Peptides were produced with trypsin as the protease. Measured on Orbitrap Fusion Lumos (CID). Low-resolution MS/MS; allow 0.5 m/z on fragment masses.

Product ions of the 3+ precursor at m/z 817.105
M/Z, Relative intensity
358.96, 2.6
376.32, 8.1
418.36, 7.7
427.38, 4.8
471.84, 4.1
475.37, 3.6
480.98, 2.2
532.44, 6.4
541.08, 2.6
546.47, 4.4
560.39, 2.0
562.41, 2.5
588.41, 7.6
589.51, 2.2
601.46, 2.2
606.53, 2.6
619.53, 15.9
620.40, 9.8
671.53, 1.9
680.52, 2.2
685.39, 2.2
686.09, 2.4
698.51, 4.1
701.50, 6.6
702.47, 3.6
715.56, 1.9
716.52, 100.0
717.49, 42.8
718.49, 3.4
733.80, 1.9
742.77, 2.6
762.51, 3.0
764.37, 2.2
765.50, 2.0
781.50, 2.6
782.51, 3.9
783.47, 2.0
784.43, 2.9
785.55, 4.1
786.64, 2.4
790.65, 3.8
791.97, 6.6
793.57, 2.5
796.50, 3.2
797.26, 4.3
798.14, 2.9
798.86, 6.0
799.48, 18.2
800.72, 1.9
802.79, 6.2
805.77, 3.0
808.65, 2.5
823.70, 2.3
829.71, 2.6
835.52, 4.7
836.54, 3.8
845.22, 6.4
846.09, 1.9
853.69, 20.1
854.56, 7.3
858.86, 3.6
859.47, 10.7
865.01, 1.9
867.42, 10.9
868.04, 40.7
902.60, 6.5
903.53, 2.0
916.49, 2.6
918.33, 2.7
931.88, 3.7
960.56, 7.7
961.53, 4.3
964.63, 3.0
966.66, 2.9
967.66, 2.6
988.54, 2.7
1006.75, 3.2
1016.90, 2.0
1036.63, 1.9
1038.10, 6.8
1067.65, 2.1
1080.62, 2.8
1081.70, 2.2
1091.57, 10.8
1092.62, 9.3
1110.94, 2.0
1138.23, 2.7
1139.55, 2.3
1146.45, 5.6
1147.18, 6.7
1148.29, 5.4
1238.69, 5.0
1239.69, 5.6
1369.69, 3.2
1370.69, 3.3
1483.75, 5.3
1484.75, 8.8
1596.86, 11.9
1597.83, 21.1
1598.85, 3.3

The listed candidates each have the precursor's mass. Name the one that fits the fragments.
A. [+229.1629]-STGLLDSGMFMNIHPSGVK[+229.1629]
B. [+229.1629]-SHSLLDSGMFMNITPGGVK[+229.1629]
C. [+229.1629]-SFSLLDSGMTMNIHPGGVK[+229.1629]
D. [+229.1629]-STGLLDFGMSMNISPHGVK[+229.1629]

[+229.1629]-STGLLDSGMFMNIHPSGVK[+229.1629], candidate A. Tally of matched b and y ions: 25 for A, 8 for B, 8 for C and 19 for D.

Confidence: firm
Peak assignments: y(1) (376.32); y(3) (532.44); y(4) (619.53); y(5) (716.52); y(6) (853.69); y(7) (966.66); y(8) (1080.62); y(9)++ (606.53); b(2) (418.36); b(4) (588.41); b(5) (701.50); b(8) (960.56); b(9) (1091.57); b(10) (1238.69); b(11) (1369.69); b(11)++ (685.39); b(12) (1483.75); b(13) (1596.86); b(14)++ (867.42); y(4)-H2O (601.46); y(5)-H2O (698.51); y(6)-H2O (835.52); b(4) M+1 (589.51); b(5) M+1 (702.47); y(5) M+1 (717.49); y(6) M+1 (854.56); b(8) M+1 (961.53); y(8) M+1 (1081.70); b(9) M+1 (1092.62); b(11) M+1 (1370.69)